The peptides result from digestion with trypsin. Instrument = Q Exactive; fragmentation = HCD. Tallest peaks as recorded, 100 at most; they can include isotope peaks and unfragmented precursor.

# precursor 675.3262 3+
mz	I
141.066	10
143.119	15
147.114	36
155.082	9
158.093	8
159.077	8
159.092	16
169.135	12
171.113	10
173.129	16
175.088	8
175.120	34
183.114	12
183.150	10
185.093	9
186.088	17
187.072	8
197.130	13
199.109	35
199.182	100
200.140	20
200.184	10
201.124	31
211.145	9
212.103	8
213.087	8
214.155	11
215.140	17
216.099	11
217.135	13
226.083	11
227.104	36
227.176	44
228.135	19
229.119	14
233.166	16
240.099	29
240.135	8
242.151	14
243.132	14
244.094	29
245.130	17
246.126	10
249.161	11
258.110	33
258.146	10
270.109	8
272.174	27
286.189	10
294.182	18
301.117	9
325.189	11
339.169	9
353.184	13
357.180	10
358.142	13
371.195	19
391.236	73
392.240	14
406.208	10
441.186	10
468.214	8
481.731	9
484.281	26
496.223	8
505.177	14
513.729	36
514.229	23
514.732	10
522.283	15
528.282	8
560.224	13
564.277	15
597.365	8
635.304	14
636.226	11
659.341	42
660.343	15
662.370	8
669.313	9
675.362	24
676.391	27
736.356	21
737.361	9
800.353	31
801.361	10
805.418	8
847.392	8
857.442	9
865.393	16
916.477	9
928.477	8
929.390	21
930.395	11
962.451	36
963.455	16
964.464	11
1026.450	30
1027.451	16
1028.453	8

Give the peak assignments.
147.114 [y1 +K] | 294.182 [y2 +F] | 391.236 [y3 +P] | 669.313 [y5 +M[+15.9949]M] | 800.353 [y6 +M] | 929.390 [y7 +E] | 1026.450 [y8 +P] | 513.729 [y8²⁺] | 227.176 [b2 +II] | 484.281 [b4 +EQ] | 597.365 [b5 +I] | 736.356 [y6-CH4SO] | 865.393 [y7-CH4SO] | 962.451 [y8-CH4SO] | 481.731 [y8-CH4SO²⁺] | 199.182 [a2] | 301.117 [internal NEG] | 339.169 [internal INE-H2O] | 353.184 [internal IEQ-H2O] | 357.180 [internal INE] | 358.142 [internal PEM] | 371.195 [internal IEQ] | 636.226 [internal PEMM[+15.9949]M] | 200.184 [a2 13C] | 392.240 [y3 13C] | 514.229 [y8²⁺ 13C] | 514.732 [y8²⁺ 13C2] | 737.361 [y6-CH4SO 13C] | 801.361 [y6 13C] | 930.395 [y7 13C] | 963.455 [y8-CH4SO 13C] | 964.464 [y8-CH4SO 13C2] | 1027.451 [y8 13C] | 1028.453 [y8 13C2]

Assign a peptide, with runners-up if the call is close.
IIEQINEGTPEMM[+15.9949]MPFK
Chance of being right: 85%
Other contenders: IIEQINEGTPEMMM[+15.9949]PFK [5%]; IIEQINEGTPEM[+15.9949]MMPFK [5%]
The peaks do not settle the modification site.

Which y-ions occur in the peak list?
y1, y2, y3, y5, y6, y7 and y8.